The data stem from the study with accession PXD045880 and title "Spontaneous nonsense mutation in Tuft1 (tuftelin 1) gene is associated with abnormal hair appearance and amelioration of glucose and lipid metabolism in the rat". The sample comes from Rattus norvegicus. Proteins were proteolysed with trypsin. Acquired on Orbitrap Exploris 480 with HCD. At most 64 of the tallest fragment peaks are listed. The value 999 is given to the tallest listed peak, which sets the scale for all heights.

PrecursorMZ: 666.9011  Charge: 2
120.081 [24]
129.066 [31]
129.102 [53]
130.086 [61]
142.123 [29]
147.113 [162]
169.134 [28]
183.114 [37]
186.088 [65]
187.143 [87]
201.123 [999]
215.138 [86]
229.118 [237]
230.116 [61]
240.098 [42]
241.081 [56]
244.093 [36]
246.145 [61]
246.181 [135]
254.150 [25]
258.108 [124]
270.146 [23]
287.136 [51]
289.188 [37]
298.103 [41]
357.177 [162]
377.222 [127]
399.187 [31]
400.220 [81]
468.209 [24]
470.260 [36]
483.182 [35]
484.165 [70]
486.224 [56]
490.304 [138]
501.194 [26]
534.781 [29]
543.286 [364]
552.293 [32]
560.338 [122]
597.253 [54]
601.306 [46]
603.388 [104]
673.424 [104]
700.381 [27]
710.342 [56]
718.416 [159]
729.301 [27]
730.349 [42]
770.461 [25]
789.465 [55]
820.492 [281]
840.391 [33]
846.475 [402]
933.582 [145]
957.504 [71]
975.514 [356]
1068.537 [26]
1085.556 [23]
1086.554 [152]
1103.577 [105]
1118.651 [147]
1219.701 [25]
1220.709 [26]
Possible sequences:
1. LTGQIFLGGSIVK (very high)
Explained intensity: 26%; Source protein: Methanethiol oxidase (Selenbp1, Q8VIF7); Position in protein: 345-357; Organism: Rattus norvegicus
Labelled peaks:
m/z 120.081: immonium F
m/z 129.102: y1-H2O+
m/z 130.086: y1-NH3+
m/z 147.113: y1+
m/z 187.143: a2+
m/z 215.138: b2+
m/z 246.181: y2+
m/z 254.150: b3-H2O+
m/z 287.136: TGQ internal
m/z 400.220: b4+
m/z 560.338: y6+
m/z 673.424: y7+
m/z 820.492: y8+
m/z 933.582: y9+
m/z 957.504: b10-NH3+
m/z 1118.651: y11+
m/z 1219.701: y12+
m/z 1220.709: y12+ 13C